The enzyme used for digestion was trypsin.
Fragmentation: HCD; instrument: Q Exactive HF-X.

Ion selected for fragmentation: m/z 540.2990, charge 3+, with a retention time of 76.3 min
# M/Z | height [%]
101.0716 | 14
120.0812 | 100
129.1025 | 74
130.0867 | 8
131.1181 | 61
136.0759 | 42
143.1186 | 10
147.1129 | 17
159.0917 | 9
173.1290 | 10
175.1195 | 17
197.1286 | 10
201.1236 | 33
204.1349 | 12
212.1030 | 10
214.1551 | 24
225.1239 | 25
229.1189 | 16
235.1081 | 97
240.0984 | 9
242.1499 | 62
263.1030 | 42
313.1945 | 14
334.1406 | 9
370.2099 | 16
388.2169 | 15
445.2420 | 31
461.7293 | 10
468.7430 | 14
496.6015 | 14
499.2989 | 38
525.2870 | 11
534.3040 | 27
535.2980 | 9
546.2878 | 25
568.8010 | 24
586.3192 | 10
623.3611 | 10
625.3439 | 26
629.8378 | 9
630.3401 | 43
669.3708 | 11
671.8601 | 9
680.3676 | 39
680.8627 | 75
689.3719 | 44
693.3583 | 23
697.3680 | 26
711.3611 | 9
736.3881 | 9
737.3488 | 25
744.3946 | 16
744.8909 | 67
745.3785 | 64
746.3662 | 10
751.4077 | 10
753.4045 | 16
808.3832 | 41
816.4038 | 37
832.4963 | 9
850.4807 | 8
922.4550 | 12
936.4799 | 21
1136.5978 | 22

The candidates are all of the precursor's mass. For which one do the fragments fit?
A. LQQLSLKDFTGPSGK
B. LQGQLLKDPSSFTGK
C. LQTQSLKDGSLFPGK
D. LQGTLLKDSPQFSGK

Answer: A
b and y ions matched in the spectrum: 17 for A, 5 for B, 6 for C and 5 for D.

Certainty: 0.99
Peak labels: 101.0716 [Q immonium] | 120.0812 [F immonium] | 129.1025 [y1-H2O] | 130.0867 [y1-NH3] | 147.1129 [y1] | 173.1290 [int. LS-CO] | 201.1236 [int. LS] | 204.1349 [y2] | 214.1551 [a2] | 225.1239 [b2-NH3] | 235.1081 [int. DF-CO] | 242.1499 [b2] | 263.1030 [int. DF] | 370.2099 [b3] | 388.2169 [y4] | 445.2420 [y5] | 468.7430 [y9 2+] | 525.2870 [y10 2+] | 546.2878 [y6] | 568.8010 [y11 2+] | 625.3439 [y12 2+] | 680.3676 [y13-H2O 2+] | 680.8627 [y13-NH3 2+] | 689.3719 [y13 2+] | 693.3583 [y7] | 744.3946 [y14-H2O 2+] | 744.8909 [y14-NH3 2+] | 753.4045 [y14 2+] | 808.3832 [y8] | 936.4799 [y9] | 1136.5978 [y11]
Probably co-isolated: RYTLYPNNFQFR, 3+, precursor 540.28. Ions: 175.1195 [y1] | 534.3040 [b4] | 697.3680 [b5] | 711.3611 [y5] | 922.4550 [y7]